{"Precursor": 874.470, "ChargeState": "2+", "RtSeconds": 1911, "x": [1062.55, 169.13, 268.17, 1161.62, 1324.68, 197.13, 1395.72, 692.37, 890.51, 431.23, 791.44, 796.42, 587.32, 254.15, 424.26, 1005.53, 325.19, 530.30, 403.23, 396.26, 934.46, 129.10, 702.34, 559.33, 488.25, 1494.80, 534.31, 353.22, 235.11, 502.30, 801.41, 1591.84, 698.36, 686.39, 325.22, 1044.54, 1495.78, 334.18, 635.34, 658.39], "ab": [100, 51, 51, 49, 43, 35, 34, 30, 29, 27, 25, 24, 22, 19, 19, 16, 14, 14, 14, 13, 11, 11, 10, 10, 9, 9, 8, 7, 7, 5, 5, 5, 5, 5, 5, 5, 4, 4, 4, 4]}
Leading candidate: GVPVAYVGDVVGTGSSRK, very strong
Formula: C76H126N22O25
Bonds covered: 12 of 17
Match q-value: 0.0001
Source protein: Aconitate hydratase B (acnB, P56418)
Location: 223-240
Species: Helicobacter pylori
Neutral mass: 1746.925 Da
Order not fixed by the main ion series: G1-V2, T13-R17
Fragment matches:
  635.34 y6
  692.37 y7
  791.44 y8
  890.51 y9
  1005.53 y10
  1062.55 y11
  1161.62 y12
  1324.68 y13
  1395.72 y14
  698.36 y14++
  1494.80 y15
  1591.84 y16
  796.42 y16++
  254.15 b3
  353.22 b4
  424.26 b5
  587.32 b6
  686.39 b7
  801.41 b17++
  1044.54 y11-H2O
  129.10 a2
  325.22 a4
  396.26 a5
  559.33 a6
  169.13 internal-VP-CO
  197.13 internal-VP
  235.11 internal-AY
  268.17 internal-PVA
  334.18 internal-VAY
  431.23 internal-PVAY
  530.30 internal-PVAYV

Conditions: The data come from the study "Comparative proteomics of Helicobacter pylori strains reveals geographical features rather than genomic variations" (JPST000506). Recorded for this sample: organism: Helicobacter pylori. Protease used: trypsin.